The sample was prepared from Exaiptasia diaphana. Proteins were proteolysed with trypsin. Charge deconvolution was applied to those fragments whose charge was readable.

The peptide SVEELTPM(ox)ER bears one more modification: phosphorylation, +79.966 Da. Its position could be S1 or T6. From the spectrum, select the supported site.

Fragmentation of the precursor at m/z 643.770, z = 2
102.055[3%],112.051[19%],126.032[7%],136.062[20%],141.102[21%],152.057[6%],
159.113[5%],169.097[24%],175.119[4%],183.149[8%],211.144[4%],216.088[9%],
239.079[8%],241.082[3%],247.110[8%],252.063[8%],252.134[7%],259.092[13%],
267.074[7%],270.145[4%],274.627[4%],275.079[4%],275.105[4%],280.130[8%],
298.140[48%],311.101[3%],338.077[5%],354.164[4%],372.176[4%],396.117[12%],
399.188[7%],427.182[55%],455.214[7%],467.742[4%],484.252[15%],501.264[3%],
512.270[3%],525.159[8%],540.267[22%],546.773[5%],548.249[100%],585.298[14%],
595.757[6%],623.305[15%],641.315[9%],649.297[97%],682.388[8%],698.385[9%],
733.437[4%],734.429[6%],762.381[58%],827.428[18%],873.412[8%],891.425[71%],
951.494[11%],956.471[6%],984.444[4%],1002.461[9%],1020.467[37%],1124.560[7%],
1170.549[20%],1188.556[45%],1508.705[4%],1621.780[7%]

The fragment evidence, y5 at 649.297, y6 at 762.381 and y7 at 891.425, agrees with S1 but not with T6. The modification is assigned to S1: S(ph)VEELTPM(ox)ER.

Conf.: 0.99
Peak identities:
* 548.249 = y4
* 649.297 = y5
* 891.425 = y7
* 762.381 = y6
* 427.182 = b4-98
* 298.140 = b3-98
* 1020.467 = y8
* 169.097 = b2-98
* 540.267 = b5-98
* 827.428 = y7-64
* 484.252 = y4-64
* 585.298 = y5-64
* 259.092 = EE internal
* 396.117 = b3
* 698.385 = y6-64
* 641.315 = b6-98
* 1002.461 = y8-18
* 525.159 = b4
* 239.079 = a2
* 873.412 = y7-18
* 267.074 = b2
* 956.471 = y8-64
* 372.176 = EEL internal
* 175.119 = y1
* 354.164 = EEL-18 internal
* 241.082 = EE-18 internal
* 102.055 = Imm-E